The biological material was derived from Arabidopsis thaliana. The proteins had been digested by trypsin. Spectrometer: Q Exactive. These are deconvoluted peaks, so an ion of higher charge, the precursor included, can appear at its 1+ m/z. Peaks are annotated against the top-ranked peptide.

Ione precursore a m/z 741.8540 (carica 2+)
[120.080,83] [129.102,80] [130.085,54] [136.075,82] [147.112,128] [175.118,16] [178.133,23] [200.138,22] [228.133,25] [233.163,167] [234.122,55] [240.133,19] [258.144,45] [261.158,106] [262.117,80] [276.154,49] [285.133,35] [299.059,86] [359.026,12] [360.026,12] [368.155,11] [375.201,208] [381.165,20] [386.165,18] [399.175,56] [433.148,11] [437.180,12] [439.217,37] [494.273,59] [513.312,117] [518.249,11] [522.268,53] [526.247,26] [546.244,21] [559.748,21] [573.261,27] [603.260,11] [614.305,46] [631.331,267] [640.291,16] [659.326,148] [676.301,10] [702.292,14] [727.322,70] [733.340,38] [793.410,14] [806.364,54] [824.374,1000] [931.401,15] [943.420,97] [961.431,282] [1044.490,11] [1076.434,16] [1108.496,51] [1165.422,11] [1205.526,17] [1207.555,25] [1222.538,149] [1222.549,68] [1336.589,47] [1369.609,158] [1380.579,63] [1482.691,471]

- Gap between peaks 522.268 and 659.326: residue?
  It works out to 137.058, which fits histidine (H) (residue mass 137.059).

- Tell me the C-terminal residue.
  That is lysine (K).

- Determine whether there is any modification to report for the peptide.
  No.

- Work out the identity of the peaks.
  [(824.37, "y7"), (1482.69, "parent"), (961.43, "y8"), (631.33, "a5"), (375.20, "b3"), (233.16, "a2"), (1369.61, "y11"), (659.33, "b5"), (147.11, "y1"), (261.16, "b2"), (943.42, "y8-H2O"), (120.08, "Imm-F"), (136.08, "Imm-Y"), (129.10, "y1-H2O"), (262.12, "internal FN"), (727.32, "y6"), (1222.55, "y10"), (494.27, "a4"), (399.18, "internal NFH"), (234.12, "internal FN-CO"), (130.09, "y1-NH3"), (806.36, "y7-H2O"), (522.27, "b4"), (1108.50, "y9"), (276.15, "y2"), (1336.59, "b11"), (258.14, "y2-H2O"), (733.34, "parent-NH3^2"), (439.22, "y3"), (285.13, "internal FH"), (526.25, "y4"), (1207.56, "b10"), (546.24, "y9-NH3^2"), (386.17, "internal PSNS"), (1205.53, "y10-NH3"), (640.29, "y5"), (603.26, "y10-NH3^2"), (1044.49, "b9"), (676.30, "y11-H2O^2")]

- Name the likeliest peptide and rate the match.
  #1 IFNFHPSNSYEK, 0.99

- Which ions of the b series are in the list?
  b2, b3, b4, b5, b9, b10 and b11.

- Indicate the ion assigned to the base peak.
  The signal at m/z 824.374 is annotated y7: the last 7 residues (PSNSYEK), charge 1+.